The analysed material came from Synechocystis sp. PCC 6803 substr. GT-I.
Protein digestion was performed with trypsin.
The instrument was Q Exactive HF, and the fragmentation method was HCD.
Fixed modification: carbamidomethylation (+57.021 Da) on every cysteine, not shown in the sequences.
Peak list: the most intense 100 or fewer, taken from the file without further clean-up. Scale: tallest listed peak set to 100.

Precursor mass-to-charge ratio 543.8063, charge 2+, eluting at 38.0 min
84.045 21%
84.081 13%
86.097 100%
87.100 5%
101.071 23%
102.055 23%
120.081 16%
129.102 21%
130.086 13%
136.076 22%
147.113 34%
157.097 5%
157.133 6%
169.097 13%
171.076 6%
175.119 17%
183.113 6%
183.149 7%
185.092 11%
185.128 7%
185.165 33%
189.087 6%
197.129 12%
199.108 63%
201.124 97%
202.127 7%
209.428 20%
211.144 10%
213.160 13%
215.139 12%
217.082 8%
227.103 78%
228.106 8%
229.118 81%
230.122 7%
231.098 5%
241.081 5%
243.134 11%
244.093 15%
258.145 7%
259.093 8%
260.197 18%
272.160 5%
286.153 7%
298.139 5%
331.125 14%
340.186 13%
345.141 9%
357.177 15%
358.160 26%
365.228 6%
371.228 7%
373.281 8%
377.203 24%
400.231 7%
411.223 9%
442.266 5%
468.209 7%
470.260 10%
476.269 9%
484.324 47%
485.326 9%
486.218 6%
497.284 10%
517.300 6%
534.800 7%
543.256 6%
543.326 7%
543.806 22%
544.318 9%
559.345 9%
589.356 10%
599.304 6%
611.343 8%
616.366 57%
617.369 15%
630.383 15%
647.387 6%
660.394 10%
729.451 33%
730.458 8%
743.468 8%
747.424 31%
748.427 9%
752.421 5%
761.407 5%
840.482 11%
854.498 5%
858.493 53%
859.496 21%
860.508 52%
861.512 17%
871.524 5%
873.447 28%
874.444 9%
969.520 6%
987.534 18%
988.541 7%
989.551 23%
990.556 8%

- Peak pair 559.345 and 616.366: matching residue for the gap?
  The residue mass of glycine (G) is 57.021, which matches the gap of 57.021.

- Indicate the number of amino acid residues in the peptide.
  Length: 10 residues.

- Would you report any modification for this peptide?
  No modification to report.

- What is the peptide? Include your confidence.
  VEELGGEILK 0.99

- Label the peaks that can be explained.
  84.045 E-H2O immonium; 84.081 K-NH3 immonium; 86.097 L/I immonium; 87.100 L/I immonium isotope; 102.055 E immonium; 129.102 y1-H2O; 130.086 y1-NH3; 147.113 y1; 201.124 a2; 202.127 a2 isotope; 229.118 b2; 230.122 b2 isotope; 244.093 int. GGE; 260.197 y2; 357.177 int. ELGG; 358.160 b3; 365.228 y7++; 373.281 y3; 534.800 precursor-H2O++; 543.806 precursor++; 559.345 y5; 616.366 y6; 617.369 y6 isotope; 729.451 y7; 730.458 y7 isotope; 840.482 y8-H2O; 858.493 y8; 859.496 y8 isotope; 969.520 y9-H2O; 987.534 y9; 988.541 y9 isotope